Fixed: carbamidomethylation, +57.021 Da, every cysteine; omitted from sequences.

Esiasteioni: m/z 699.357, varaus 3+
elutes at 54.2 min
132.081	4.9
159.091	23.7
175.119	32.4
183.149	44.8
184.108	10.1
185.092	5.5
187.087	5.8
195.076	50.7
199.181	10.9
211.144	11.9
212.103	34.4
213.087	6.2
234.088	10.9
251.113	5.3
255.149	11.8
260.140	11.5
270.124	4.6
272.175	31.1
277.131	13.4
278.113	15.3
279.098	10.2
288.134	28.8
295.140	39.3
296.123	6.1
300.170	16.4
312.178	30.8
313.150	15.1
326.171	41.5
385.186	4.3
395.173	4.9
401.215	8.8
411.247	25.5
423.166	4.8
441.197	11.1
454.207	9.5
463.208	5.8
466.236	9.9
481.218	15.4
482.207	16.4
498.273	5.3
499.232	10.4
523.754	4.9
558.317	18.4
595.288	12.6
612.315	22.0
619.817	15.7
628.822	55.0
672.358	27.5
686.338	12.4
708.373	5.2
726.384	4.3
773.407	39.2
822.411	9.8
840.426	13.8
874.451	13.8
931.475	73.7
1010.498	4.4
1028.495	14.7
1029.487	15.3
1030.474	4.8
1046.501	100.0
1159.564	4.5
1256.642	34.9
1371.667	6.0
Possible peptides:
- NPTWIIDPIDGTTNFVHR	secure, 99%
Modified residues: none; Cleavages seen: 15 of 17; From protein: Inositol monophosphatase 1 (IMPA1, P29218); Protein's organism: Homo sapiens; Neutral mass: 2095.049 Da; Residues whose order the peaks leave open: N1-P2, P8-I9
Matched peaks:
y9 1046.501
y8 931.475
y11²⁺ 628.822
b2-NH3 195.076
int. PI-CO 183.149
int. IDP 326.171
b3-H2O 295.140
y6 773.407
y11 1256.642
b2 212.103
y1 175.119
int. WI-CO 272.175
y2 312.178
int. TW 288.134
y5 672.358
y3 411.247
immonium W 159.091
b5 612.315
y4 558.317
int. WI 300.170
b4-NH3 482.207
y11-H2O²⁺ 619.817
b4-H2O 481.218
y9-NH3 1029.487
b3 313.150
y9-H2O 1028.495
y7 874.451
b7 840.426
b5-NH3 595.288
y12²⁺ 686.338
int. PI 211.144
int. TW-CO 260.140
int. DPID 441.197
b4 499.232
a2 184.108
y8²⁺ 466.236
b7-H2O 822.411
int. DP 213.087
b3-NH3 296.123
y12 1371.667
int. DP-CO 185.092
int. PTWI 498.273
b6-NH3 708.373
y9²⁺ 523.754
int. TW-H2O 270.124
int. PTW 385.186
int. PTWIID 726.384

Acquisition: Sample origin: Homo sapiens. Note that fragmentation was by HCD.